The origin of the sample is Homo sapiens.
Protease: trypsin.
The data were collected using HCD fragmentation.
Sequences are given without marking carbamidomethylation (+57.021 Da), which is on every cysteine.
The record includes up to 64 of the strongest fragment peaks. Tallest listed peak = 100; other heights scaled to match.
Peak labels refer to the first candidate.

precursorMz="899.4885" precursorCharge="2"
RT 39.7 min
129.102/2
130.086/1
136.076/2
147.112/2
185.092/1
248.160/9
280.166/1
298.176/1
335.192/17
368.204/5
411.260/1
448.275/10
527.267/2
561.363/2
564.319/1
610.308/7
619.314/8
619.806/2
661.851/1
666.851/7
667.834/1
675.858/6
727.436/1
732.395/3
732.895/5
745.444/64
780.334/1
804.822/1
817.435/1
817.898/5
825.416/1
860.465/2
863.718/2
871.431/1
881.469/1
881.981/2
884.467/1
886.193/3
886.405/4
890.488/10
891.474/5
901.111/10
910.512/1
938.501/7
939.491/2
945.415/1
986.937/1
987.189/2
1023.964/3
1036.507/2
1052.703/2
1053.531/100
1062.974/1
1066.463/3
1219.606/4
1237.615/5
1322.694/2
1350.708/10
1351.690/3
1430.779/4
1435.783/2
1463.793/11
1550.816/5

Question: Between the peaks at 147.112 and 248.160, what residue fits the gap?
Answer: Subtraction gives 101.048, which matches the residue mass of threonine (T) (101.048).

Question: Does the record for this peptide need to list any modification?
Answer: No modifications to list.

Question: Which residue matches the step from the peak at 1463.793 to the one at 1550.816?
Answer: Measured gap 87.023 versus residue mass 87.032: a match to serine (S).

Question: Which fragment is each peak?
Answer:
1053.531 b11
745.444 y7
335.192 y3
1463.793 b15
890.488 parent-H2O(2+)
448.275 y4
1350.708 b14
248.160 y2
619.314 b13(2+)
610.308 b13-H2O(2+)
938.501 b10
666.851 b14-H2O(2+)
675.858 b14(2+)
1237.615 b13
1550.816 b16
368.204 b4
732.895 b15(2+) M+1
1219.606 b13-H2O
1430.779 y14
732.395 b15(2+)
129.102 y1-H2O
1435.783 a15
860.465 y8
527.267 b11(2+)
147.112 y1
561.363 y5
1036.507 b11-NH3
727.436 y7-H2O
130.086 y1-NH3
910.512 a10
280.166 internal-PSL-H2O
817.435 b17-H2O(2+)
825.416 b9
564.319 b6
185.092 internal-PS
298.176 internal-PSL
411.260 internal-PSLL

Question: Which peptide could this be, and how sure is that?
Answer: GGPRPVSSSIDPSLLSTK [0.99]